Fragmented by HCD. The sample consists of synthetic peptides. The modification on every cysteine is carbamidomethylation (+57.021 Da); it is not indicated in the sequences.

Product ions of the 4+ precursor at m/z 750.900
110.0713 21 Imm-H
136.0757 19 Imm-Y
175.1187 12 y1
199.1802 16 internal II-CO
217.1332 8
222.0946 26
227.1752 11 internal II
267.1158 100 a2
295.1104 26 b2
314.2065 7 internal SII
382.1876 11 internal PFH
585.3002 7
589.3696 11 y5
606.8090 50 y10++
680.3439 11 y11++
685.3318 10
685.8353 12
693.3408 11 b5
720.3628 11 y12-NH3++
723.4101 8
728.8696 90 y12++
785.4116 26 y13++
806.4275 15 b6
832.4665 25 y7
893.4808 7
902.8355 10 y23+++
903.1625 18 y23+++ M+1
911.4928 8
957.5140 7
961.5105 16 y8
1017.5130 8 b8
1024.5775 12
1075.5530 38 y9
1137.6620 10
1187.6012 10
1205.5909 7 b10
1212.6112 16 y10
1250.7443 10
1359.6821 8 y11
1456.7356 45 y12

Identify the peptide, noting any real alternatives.
MYLERLPNTSIIIPFHNEGWTSLLR
Match probability: 99%

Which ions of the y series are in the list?
y1, y5, y7, y8, y9, y10, y11, y12, y13 and y23.

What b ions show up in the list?
b2, b5, b6, b8 and b10.

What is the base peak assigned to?
m/z 267.1158 is due to a2, that is, the first 2 residues (MY), charge 1+, minus CO.